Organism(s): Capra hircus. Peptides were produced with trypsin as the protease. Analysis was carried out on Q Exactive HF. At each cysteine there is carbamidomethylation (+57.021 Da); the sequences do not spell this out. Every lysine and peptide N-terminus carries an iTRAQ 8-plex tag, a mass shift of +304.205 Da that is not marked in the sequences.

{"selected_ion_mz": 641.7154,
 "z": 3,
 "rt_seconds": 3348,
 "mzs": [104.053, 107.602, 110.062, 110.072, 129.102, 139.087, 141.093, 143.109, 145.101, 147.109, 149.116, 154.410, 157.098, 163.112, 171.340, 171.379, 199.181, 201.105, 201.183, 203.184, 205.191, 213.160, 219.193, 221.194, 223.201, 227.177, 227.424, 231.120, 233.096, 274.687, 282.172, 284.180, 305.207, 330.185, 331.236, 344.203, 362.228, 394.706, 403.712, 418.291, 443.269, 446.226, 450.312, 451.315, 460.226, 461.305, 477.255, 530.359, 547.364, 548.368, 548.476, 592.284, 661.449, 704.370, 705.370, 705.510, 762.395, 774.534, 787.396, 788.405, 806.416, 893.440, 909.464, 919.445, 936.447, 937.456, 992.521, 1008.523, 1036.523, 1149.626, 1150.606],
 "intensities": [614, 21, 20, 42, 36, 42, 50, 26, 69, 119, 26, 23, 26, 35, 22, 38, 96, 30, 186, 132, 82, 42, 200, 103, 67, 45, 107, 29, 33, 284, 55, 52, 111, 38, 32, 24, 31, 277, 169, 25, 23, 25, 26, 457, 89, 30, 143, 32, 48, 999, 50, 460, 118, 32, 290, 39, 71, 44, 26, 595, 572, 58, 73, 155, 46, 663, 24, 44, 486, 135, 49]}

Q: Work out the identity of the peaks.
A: y2+ 548.368; b6+ 937.456; M immonium 104.053; b5-H2O+ 788.405; b5+ 806.416; b7+ 1036.523; b3+ 592.284; y1+ 451.315; b4+ 705.370; y2++ 274.687; b6-H2O+ 919.445; b2+ 477.255; y3+ 661.449; a6+ 909.464; a7+ 1008.523; y4+ 774.534; internal VL 213.160; internal TM 233.096; y2-H2O+ 530.359; b1+ 362.228

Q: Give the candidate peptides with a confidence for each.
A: GDDITMVLILPK
Match probability: 99%

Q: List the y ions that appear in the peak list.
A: y1, y2, y3 and y4.

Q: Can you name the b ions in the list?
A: b1, b2, b3, b4, b5, b6 and b7.

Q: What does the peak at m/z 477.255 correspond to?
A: You are looking at b2+ at m/z 477.255, which corresponds to the first 2 residues (GD), charge 1+.

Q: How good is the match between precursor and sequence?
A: The error is -6.7 ppm, given a calculated m/z of 641.7197.